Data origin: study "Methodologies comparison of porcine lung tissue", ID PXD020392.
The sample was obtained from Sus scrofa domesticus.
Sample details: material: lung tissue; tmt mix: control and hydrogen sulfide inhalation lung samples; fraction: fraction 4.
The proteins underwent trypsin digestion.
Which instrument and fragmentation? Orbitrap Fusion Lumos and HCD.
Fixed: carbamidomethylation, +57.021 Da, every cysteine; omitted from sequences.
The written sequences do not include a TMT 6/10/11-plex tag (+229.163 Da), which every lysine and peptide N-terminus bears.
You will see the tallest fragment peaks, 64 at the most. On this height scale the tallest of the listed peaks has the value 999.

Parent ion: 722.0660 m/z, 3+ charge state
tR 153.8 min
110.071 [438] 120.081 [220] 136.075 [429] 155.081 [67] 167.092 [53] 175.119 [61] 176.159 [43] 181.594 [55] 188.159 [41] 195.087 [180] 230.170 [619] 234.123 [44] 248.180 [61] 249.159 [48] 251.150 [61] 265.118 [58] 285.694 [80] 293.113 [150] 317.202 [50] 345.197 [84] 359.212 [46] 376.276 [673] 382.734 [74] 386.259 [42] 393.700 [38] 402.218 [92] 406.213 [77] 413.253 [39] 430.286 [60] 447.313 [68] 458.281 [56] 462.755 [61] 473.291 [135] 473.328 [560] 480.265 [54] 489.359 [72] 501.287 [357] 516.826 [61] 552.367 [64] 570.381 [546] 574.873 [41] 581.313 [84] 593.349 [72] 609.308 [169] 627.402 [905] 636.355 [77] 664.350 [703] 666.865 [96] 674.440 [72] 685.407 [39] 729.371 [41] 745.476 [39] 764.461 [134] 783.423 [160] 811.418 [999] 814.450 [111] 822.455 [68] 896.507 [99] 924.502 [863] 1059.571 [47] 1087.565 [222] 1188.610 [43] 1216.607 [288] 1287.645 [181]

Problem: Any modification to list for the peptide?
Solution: No.

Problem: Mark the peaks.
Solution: 376.28: y1; 473.33: y2; 570.38: y3; 285.69: y3²⁺; 627.40: y4; 764.46: y5; 382.73: y5²⁺; 345.20: b1; 402.22: b2; 501.29: b3; 664.35: b4; 811.42: b5; 924.50: b6; 1087.57: b7; 1216.61: b8; 1287.65: b9; 552.37: y3-H2O; 317.20: a1; 473.29: a3; 636.36: a4; 783.42: a5; 896.51: a6; 1059.57: a7; 1188.61: a8; 155.08: internal GP; 167.09: internal HG-CO; 195.09: internal HG; 251.15: internal LH; 265.12: internal YE-CO; 293.11: internal YE; 110.07: immonium H; 120.08: immonium F; 136.08: immonium Y; 230.17: whole tag

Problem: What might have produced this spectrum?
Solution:
1) DGVYFLYEALHGPPK	confident, 99%

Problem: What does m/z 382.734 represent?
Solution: m/z 382.734 = y5²⁺; the last 5 residues (HGPPK), charge 2+.

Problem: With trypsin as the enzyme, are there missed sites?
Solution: None were missed.